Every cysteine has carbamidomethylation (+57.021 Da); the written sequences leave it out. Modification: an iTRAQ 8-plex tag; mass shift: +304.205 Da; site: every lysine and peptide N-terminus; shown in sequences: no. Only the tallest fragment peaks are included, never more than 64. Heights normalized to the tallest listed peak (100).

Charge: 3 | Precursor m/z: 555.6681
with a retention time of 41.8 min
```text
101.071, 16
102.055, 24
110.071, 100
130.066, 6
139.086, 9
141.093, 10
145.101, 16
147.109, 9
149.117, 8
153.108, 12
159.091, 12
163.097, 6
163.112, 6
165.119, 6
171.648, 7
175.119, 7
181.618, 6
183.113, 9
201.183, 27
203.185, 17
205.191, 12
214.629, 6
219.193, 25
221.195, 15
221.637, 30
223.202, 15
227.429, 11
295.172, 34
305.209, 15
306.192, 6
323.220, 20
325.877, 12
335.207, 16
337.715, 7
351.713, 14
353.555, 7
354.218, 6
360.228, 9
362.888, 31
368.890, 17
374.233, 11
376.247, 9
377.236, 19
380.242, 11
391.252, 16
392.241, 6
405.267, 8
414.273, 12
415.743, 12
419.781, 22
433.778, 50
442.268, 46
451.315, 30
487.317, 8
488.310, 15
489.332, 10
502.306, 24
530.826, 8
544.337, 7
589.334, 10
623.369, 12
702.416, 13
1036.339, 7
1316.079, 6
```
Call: HFLQVLGDK
Est. probability: 95%
Mods: only the fixed ones | Elemental formula: C63[13C]14H125N19[15N]2O19 | Calculated mass: 1663.9871 Da | Mass error: -2.8 ppm | Matched intensity: 35% | Order not fixed by the main ion series: V5-L6, G7-D8
Marked peaks: [(451.315, "y1"), (623.369, "y3"), (442.268, "b1"), (221.637, "b1++"), (589.334, "b2"), (295.172, "b2++"), (702.416, "b3"), (351.713, "b3++"), (415.743, "b4++"), (414.273, "a1"), (101.071, "Q immonium"), (110.071, "H immonium"), (305.209, "tag ion")]

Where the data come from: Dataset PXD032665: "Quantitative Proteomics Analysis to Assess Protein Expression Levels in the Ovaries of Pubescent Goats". Sample: Capra hircus. Digestion: trypsin. Measurements were performed with Q Exactive HF as the instrument.